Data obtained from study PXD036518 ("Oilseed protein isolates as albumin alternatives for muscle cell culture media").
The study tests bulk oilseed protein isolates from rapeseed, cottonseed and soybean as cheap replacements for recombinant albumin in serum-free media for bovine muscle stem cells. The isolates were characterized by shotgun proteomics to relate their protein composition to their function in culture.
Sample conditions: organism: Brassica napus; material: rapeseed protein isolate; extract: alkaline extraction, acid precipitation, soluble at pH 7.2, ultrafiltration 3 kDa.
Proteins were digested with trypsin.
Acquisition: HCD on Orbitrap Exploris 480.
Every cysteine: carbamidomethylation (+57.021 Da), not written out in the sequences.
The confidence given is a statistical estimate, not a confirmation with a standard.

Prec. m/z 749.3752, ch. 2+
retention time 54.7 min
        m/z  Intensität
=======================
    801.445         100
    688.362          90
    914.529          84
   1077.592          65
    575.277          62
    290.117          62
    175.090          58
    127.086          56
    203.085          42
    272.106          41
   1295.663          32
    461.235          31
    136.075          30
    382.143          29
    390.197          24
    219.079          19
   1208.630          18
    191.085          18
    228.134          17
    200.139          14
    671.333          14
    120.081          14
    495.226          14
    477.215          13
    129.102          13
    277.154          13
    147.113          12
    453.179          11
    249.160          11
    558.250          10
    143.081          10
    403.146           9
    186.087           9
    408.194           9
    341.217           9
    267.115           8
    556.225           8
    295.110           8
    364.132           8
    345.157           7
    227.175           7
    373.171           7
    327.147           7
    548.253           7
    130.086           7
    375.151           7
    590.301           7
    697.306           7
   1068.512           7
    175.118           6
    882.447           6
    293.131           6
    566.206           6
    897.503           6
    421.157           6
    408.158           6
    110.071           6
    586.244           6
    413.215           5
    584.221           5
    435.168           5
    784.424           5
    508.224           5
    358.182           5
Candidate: AMSMYLILNANEK (0.99)
Modified residues: none | Monoisotopic mass: 1496.7367 Da | Intensity explained: 84% | Precursor neutral mass: 1496.736 Da | Order not fixed by the main ion series: A1-M2, N11-E12
Ions assigned: y7 801.445, y6 688.362, y8 914.529, y9 1077.592, y5 575.277, b3 290.117, a2 175.090, b2 203.085, b3-H2O 272.106, y11 1295.663, y4 461.235, immonium Y 136.075, SMY internal 382.143, y3 390.197, MS internal 219.079, y10 1208.630, MS-CO internal 191.085, LN internal 228.134, LN-CO internal 200.139, y6-NH3 671.333, SMYL internal 495.226, y1-H2O 129.102, YL internal 277.154, y1 147.113, YL-CO internal 249.160, y5-NH3 558.250, b4-H2O 403.146, NA internal 186.087, MYL internal 408.194, ILN internal 341.217, MY-CO internal 267.115, a5 556.225, MY internal 295.110, SMY-H2O internal 364.132, LI internal 227.175, y3-NH3 373.171, y1-NH3 130.086, b6 697.306, b5-H2O 566.206, y8-NH3 897.503, b4 421.157, LNAN internal 413.215, b5 584.221, y7-NH3 784.424